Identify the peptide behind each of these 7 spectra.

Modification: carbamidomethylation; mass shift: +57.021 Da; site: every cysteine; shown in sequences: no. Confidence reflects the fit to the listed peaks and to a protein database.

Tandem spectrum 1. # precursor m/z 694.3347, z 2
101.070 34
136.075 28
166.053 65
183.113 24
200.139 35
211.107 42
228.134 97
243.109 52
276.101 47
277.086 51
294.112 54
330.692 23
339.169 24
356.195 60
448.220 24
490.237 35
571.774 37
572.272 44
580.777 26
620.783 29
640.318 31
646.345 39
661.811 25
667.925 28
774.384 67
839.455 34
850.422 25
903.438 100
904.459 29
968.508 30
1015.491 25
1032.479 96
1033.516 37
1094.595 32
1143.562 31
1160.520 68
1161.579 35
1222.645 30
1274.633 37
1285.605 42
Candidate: INQEEQRPVQM[Oxidation]
ID confidence: very high, 99%
PTMs: oxidation on M11; Precursor neutral mass: 1386.655 Da
Fragment assignments: 101.070 immonium Q, 166.053 y1, 200.139 a2, 211.107 b2-NH3, 228.134 b2, 243.109 internal NQ, 276.101 y2-H2O, 277.086 y2-NH3, 294.112 y2, 339.169 b3-NH3, 356.195 b3, 490.237 y4, 571.774 y9-H2O²⁺, 572.272 y9-H2O²⁺ iso1, 580.777 y9²⁺, 646.345 y5, 774.384 y6, 903.438 y7, 1032.479 y8, 1160.520 y9

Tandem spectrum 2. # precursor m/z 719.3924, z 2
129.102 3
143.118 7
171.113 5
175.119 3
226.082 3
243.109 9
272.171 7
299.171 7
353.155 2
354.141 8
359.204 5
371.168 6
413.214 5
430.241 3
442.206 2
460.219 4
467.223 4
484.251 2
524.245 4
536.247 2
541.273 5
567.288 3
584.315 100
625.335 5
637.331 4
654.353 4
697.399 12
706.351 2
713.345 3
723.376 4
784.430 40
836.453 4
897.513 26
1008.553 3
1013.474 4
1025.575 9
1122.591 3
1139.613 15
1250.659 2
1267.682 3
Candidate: AVQNQLSIPQSPR
ID confidence: very high, 99%
PTMs: none; Precursor neutral mass: 1436.770 Da
Fragment assignments: 143.118 a2, 171.113 b2, 175.119 y1, 243.109 internal QN, 272.171 y2, 299.171 b3, 359.204 y3, 371.168 internal QNQ, 413.214 b4, 484.251 internal QNQL, 524.245 b5-NH3, 541.273 b5, 567.288 y5-NH3, 584.315 y5, 625.335 y11-H2O²⁺, 637.331 b6-NH3, 654.353 b6, 697.399 y6, 723.376 b7-H2O, 784.430 y7, 897.513 y8, 1008.553 y9-NH3, 1025.575 y9, 1122.591 y10-NH3, 1139.613 y10, 1267.682 y11

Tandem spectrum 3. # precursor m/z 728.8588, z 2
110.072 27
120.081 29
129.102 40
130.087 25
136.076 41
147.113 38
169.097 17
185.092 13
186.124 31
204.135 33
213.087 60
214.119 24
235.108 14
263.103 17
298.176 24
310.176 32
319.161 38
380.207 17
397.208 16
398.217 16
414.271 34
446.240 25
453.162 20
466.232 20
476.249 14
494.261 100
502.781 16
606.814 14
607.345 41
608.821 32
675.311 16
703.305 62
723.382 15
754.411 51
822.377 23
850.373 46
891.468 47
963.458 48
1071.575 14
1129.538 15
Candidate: [Gln->pyro-Glu]-QEPDIHFLPSYK
ID confidence: very high, 99%
PTMs: cyclisation to pyroglutamate on the N-terminus; Precursor neutral mass: 1455.703 Da
Fragment assignments: 110.072 immonium H, 120.081 immonium F, 129.102 y1-H2O, 130.087 y1-NH3, 136.076 immonium Y, 147.113 y1, 185.092 internal PS, 213.087 a2, 298.176 internal LPS, 310.176 y2, 397.208 y3, 398.217 internal IHF, 446.240 y7²⁺, 453.162 b4, 476.249 y4-H2O, 494.261 y4, 502.781 y8²⁺, 607.345 y5, 608.821 y10²⁺, 675.311 a6, 703.305 b6, 723.382 internal PDIHFL, 754.411 y6, 822.377 a7, 850.373 b7, 891.468 y7, 963.458 b8, 1129.538 b10-H2O

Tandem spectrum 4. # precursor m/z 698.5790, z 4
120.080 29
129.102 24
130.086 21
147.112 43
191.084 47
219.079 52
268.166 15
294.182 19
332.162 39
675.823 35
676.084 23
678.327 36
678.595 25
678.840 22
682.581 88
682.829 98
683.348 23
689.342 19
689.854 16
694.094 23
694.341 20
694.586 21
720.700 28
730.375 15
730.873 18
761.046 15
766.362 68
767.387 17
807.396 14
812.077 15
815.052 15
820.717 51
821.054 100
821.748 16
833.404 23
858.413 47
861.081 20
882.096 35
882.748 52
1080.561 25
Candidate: M[Oxidation]ALYHTEERGQPCSQNYRLFFK
ID confidence: high, 90%
PTMs: oxidation on M1; Precursor neutral mass: 2790.287 Da
Fragment assignments: 120.080 immonium F, 129.102 y1-H2O, 130.086 y1-NH3, 147.112 y1, 191.084 a2, 219.079 b2, 268.166 b3-CH4SO, 294.182 y2, 332.162 b3, 682.581 precursor-CH4SO⁴⁺, 682.829 precursor-CH4SO⁴⁺ iso1, 766.362 y18³⁺, 820.717 y19³⁺, 821.054 y19³⁺ iso1, 858.413 y20³⁺, 882.096 y21³⁺

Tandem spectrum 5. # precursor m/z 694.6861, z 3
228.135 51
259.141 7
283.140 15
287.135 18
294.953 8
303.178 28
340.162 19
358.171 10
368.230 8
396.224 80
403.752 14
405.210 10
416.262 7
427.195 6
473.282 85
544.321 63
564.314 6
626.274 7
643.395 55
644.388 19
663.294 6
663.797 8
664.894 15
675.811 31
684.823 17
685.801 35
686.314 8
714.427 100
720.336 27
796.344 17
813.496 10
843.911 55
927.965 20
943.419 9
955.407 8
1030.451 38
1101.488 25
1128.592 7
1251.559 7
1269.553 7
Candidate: INPAPANM[Oxidation]EGGGGSVAVAGLGAR
ID confidence: very high, 99%
PTMs: oxidation on M8; Precursor neutral mass: 2081.036 Da
Fragment assignments: 228.135 b2, 283.140 internal NPA, 303.178 y3, 368.230 a4, 396.224 b4, 416.262 y4, 473.282 y5, 544.321 y6, 564.314 b6, 643.395 y7, 714.427 y8, 813.496 y9, 843.911 y19²⁺, 927.965 y21²⁺, 1269.553 b14

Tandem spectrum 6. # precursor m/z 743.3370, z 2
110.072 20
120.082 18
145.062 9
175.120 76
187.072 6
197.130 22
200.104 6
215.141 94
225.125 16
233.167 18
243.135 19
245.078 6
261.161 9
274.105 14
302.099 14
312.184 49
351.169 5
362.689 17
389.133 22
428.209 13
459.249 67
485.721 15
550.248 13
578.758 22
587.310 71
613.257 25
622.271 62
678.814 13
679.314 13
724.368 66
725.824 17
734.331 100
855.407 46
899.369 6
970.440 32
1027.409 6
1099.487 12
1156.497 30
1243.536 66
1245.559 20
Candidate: ELSGEDMHQFHR
ID confidence: very high, 99%
PTMs: none; Precursor neutral mass: 1484.659 Da
Fragment assignments: 110.072 immonium H, 120.082 immonium F, 145.062 internal SG, 175.120 y1, 187.072 internal GE, 215.141 a2, 225.125 b2-H2O, 243.135 b2, 245.078 internal ED, 274.105 internal SGE, 302.099 internal GED, 312.184 y2, 389.133 internal SGED, 428.209 y6²⁺, 459.249 y3, 485.721 y7²⁺, 550.248 y8²⁺, 578.758 y9²⁺, 587.310 y4, 613.257 b6-H2O, 622.271 y10²⁺, 678.814 y11²⁺, 679.314 y11²⁺ iso1, 724.368 y5, 734.331 precursor-H2O²⁺, 855.407 y6, 899.369 b8, 970.440 y7, 1027.409 b9, 1099.487 y8, 1156.497 y9, 1243.536 y10

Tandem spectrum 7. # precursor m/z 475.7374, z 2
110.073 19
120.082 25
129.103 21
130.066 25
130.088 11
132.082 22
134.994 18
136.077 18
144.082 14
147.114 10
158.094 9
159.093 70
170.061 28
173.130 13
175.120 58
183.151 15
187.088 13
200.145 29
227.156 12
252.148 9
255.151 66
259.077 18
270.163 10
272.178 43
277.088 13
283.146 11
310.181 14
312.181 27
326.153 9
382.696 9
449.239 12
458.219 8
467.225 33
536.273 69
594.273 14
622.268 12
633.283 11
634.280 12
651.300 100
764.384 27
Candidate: WLDSHHR
ID confidence: very high, 99%
PTMs: none; Precursor neutral mass: 949.460 Da
Fragment assignments: 110.073 immonium H, 158.094 y1-NH3, 159.093 immonium W, 175.120 y1, 272.178 a2, 312.181 y2, 326.153 y5²⁺, 382.696 y6²⁺, 449.239 y3, 467.225 precursor-NH3²⁺, 536.273 y4, 633.283 y5-H2O, 634.280 y5-NH3, 651.300 y5, 764.384 y6

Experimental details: Sample source (organism): Homo sapiens. Peptides were fragmented with HCD.